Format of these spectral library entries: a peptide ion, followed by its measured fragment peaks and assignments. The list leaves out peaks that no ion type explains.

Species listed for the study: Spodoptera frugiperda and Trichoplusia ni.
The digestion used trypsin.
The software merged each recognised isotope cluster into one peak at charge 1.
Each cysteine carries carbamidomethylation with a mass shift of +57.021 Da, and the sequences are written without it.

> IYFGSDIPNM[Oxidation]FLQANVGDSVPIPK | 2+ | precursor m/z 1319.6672
120.081	0.14 "immonium F"
129.102	0.17 "y1-H2O"
136.076	0.13 "immonium Y"
147.113	0.12 "y1"
183.149	0.08 "int(IP-CO)"
205.098	0.06 "int(FG)"
211.144	0.06 "int(IP)"
212.103	0.08 "int(PN)"
226.155	0.13 "y2-H2O"
244.166	1.00 "y2"
249.160	0.17 "a2"
277.155	0.21 "b2"
283.145	0.05 "int(YF-CO)"
311.139	0.05 "int(YF)"
326.171	0.12 "int(DIP)"
359.138	0.15 "int(PNM[Oxidation])"
373.173	0.06 "int(GSDI)"
407.156	0.42 "int(FGSD)"
424.226	0.05 "b3"
454.303	0.49 "y4"
506.206	0.16 "int(PNM[Oxidation]F)"
619.292	0.15 "int(PNM[Oxidation]FL)"
640.404	0.12 "y6"
655.312	0.09 "a6"
665.297	0.10 "b6-H2O"
683.299	0.18 "b6"
747.352	0.08 "int(PNM[Oxidation]FLQ)"
812.456	0.15 "y8"
911.524	0.05 "y9"
1025.563	0.09 "y10"
1096.606	0.16 "y11"
1224.660	0.08 "y12"
1778.948	0.23 "y17-CH4SO"
P(correct): 99%

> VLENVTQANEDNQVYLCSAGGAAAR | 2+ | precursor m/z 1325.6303
175.119	0.24 "y1"
185.165	0.20 "a2"
186.124	0.09 "int(NV-CO)"
213.160	0.24 "b2"
214.119	0.10 "int(NV)"
226.083	0.06 "int(EN-H2O)"
230.114	0.09 "int(TQ)"
243.133	0.06 "int(LE)"
244.093	0.16 "int(EN)"
246.156	0.13 "y2"
297.155	0.09 "int(NVT-H2O)"
301.151	0.05 "int(TQA)"
315.166	0.05 "int(NVT)"
317.193	0.17 "y3"
325.151	0.06 "int(ENV-H2O)"
329.183	0.04 "int(VTQ)"
342.203	0.10 "b3"
343.162	0.13 "int(ENV)"
357.177	0.18 "int(LEN)"
388.231	0.07 "y4"
428.252	0.10 "a4"
439.218	0.05 "b4-NH3"
445.253	0.11 "y5"
456.246	0.31 "b4"
502.274	0.39 "y6"
527.320	0.10 "a5"
538.289	0.05 "b5-NH3"
555.315	0.18 "b5"
573.311	0.21 "y7"
638.355	0.04 "b6-H2O"
639.339	0.06 "b6-NH3"
643.314	0.04 "y8-NH3"
656.362	0.05 "b6"
660.343	0.41 "y8"
784.420	0.05 "b7"
820.373	0.67 "y9"
933.457	0.53 "y10"
1096.520	1.00 "y11"
1195.588	0.34 "y12"
1306.624	0.06 "y13-NH3"
1323.645	0.12 "y13"
1420.656	0.04 "y14-NH3"
1437.688	0.35 "y14"
1552.712	0.24 "y15"
1681.765	0.06 "y16"
1682.755	0.08 "y16 13C"
1795.803	0.31 "y17"
1849.829	0.05 "y18-NH3"
1866.840	0.30 "y18"
1976.891	0.05 "y19-H2O"
2095.960	0.14 "y20"
P(correct): 99%

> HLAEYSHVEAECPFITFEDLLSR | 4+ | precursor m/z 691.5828
110.072	0.31 "immonium H"
120.081	0.50 "immonium F"
133.043	0.26 "immonium C(cam)"
136.076	0.26 "immonium Y"
157.133	0.11 "int(LA-CO)"
173.129	0.16 "int(LS-CO)"
175.120	0.20 "y1"
183.113	0.07 "int(LS-H2O)"
185.129	0.10 "int(LA)"
197.128	0.07 "int(IT-H2O)"
201.123	0.41 "int(LS)"
215.139	0.06 "int(IT)"
221.128	0.19 "int(TF-CO)"
223.155	0.21 "a2"
229.118	0.33 "int(VE)"
245.128	0.13 "y2-NH3"
249.123	0.09 "int(TF)"
251.151	0.36 "b2"
262.152	0.11 "y2"
290.080	0.08 "int(EC)"
375.238	0.08 "y3"
488.321	0.31 "y4"
603.347	0.25 "y5"
701.323	0.08 "b6"
732.391	0.39 "y6"
838.385	0.21 "b7"
879.458	0.38 "y7"
937.454	0.23 "b8"
980.505	0.85 "y8"
1066.494	0.44 "b9"
1093.587	0.24 "y9"
1137.533	0.53 "b10"
1266.577	1.00 "b11"
1398.609	0.28 "a12"
1426.600	0.82 "b12"
P(correct): 99%

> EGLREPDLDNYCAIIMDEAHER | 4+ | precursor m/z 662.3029
110.072	0.14 "immonium H"
133.043	0.14 "immonium C(cam)"
136.076	0.76 "immonium Y"
157.134	0.18 "int(AI-CO)"
175.119	0.22 "y1"
185.128	0.11 "int(AI)"
199.180	0.16 "int(II-CO)"
201.123	0.12 "int(DL-CO)"
204.080	0.16 "int(CA-CO)"
213.087	0.10 "int(PD)"
227.175	0.08 "int(II)"
229.118	0.13 "int(DL)"
230.077	0.09 "int(DN)"
232.075	0.25 "int(CA)"
304.162	0.09 "y2"
326.170	0.09 "int(PDL)"
345.159	0.29 "int(CAI)"
395.139	0.09 "int(YCA)"
438.247	0.13 "b4-H2O"
441.223	0.09 "y3"
512.258	0.23 "y4"
567.289	0.27 "b5-H2O"
641.299	0.33 "y5"
756.326	0.47 "y6"
779.368	0.56 "b7-H2O"
797.380	0.35 "b7"
887.366	1.00 "y7"
910.463	0.08 "b8"
1000.451	0.92 "y8"
1007.482	0.13 "b9-H2O"
1025.489	0.24 "b9"
1113.535	0.30 "y9"
1121.521	0.14 "b10-H2O"
1139.532	0.19 "b10"
1184.573	0.22 "y10"
1344.611	0.08 "y11"
P(correct): 99%

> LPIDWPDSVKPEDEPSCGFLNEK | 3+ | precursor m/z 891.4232
120.081	0.42 "immonium F"
129.103	0.94 "y1-H2O"
130.086	0.15 "y1-NH3"
147.113	0.30 "y1"
159.092	0.26 "immonium W"
183.149	0.79 "a2"
199.108	0.10 "int(PE-CO)"
201.124	0.25 "int(ID-CO)"
211.144	0.67 "b2"
213.087	0.14 "int(PD)"
227.102	0.12 "int(PE)"
229.118	0.25 "int(ID)"
245.077	0.11 "int(ED)"
258.145	0.18 "y2-H2O"
276.156	0.12 "y2"
282.108	0.11 "int(PDS-H2O)"
300.119	0.26 "int(PDS)"
302.112	0.10 "int(DW)"
326.171	0.87 "int(PID)"
342.129	0.10 "int(PED)"
373.172	0.11 "y3-NH3"
390.199	0.21 "y3"
399.186	0.28 "int(PDSV)"
439.256	0.34 "b4"
471.172	0.11 "int(PEDE)"
503.284	0.14 "y4"
512.252	0.25 "int(PIDW)"
527.286	0.20 "int(PDSVK)"
597.343	0.24 "a5"
625.335	0.10 "b5"
1024.476	0.15 "y18^2"
1051.486	0.76 "y9"
1162.527	0.09 "y10-H2O"
1295.570	0.15 "y11"
1521.652	1.00 "y13"
1649.755	0.22 "y14"
2234.022	0.18 "y19"
P(correct): 98%